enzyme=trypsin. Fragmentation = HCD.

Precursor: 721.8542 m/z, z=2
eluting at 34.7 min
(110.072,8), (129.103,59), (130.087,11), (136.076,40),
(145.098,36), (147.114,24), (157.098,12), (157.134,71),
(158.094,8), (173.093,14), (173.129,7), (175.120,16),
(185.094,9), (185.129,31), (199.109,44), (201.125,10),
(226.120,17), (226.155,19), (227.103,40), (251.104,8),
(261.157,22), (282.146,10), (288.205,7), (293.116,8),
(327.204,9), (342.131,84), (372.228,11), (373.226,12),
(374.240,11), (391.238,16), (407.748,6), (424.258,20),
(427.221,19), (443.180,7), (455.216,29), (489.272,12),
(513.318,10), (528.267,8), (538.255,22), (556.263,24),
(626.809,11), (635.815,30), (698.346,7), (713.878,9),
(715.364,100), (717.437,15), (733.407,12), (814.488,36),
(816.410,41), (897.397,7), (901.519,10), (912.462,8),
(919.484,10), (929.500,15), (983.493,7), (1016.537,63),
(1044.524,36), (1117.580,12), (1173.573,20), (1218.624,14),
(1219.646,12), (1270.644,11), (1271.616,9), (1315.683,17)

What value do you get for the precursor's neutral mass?
Taking the proton mass 1.00728 off the m/z and then multiplying by 2 gives 1441.694 Da.

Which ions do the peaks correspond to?
147.114: y1
261.157: y2
489.272: y4
715.364: y6
816.410: y7
929.500: y8
1044.524: y9
1173.573: y10
635.815: y11^2+
173.093: b2
129.103: y1-H2O
130.087: y1-NH3
698.346: y6-NH3
912.462: y8-NH3
626.809: y11-H2O^2+
145.098: a2
342.131: internal PED
427.221: internal DLTP
455.216: internal PEDL
556.263: internal PEDLT

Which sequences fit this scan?
TAPEDLTPEEVNK (confidence 99%)
Probably co-isolated: KPTTPWGYPALGR (2+, m/z 722.39): y1 175.120, b2 226.155, b3 327.204, y5 513.318, y7 733.407, y8 919.484, y9 1016.537, y10 1117.580, y12 1315.683